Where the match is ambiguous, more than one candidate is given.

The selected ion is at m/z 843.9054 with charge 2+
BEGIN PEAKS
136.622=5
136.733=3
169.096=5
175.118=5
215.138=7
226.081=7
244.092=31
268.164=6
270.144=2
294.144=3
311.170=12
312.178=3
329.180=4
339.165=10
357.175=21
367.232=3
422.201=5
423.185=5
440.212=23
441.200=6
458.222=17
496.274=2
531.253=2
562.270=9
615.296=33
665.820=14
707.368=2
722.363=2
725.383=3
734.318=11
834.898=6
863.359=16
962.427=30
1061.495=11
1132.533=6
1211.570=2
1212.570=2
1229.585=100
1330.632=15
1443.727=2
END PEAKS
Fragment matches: 169.096 int. PA, 175.118 y(1), 215.138 int. IT, 226.081 b(2)-H2O, 244.092 b(2), 268.164 int. PAV, 270.144 int. TPA, 312.178 y(2), 329.180 a(3), 339.165 b(3)-H2O, 357.175 b(3), 367.232 int. PAVV, 440.212 b(4)-H2O, 458.222 b(4), 496.274 int. PAVVE, 531.253 y(9) 2+, 562.270 y(4), 615.296 y(11) 2+, 665.820 y(12) 2+, 707.368 b(7)-H2O, 722.363 y(13) 2+, 725.383 b(7), 734.318 y(6), 834.898 parent-H2O 2+, 863.359 y(7), 962.427 y(8), 1061.495 y(9), 1132.533 y(10), 1211.570 y(11)-H2O, 1212.570 b(12), 1229.585 y(11), 1330.632 y(12), 1443.727 y(13)
Rank 1: (cam)-EGITPAVVEGDSYHR
Certainty: 45%
Runners-up: E(cam)GITPAVVEGDSYHR (prob. 25%)
Same sequence; the site is what is uncertain.
Measured neutral mass: 1685.796 Da

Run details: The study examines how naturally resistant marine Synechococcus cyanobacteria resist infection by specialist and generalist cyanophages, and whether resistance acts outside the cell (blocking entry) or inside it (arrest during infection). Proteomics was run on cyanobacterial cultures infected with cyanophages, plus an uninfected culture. Sample conditions: organism: Synechococcus; treatment: cyanophage infection. Protease: trypsin. Which instrument and fragmentation? Q Exactive and HCD.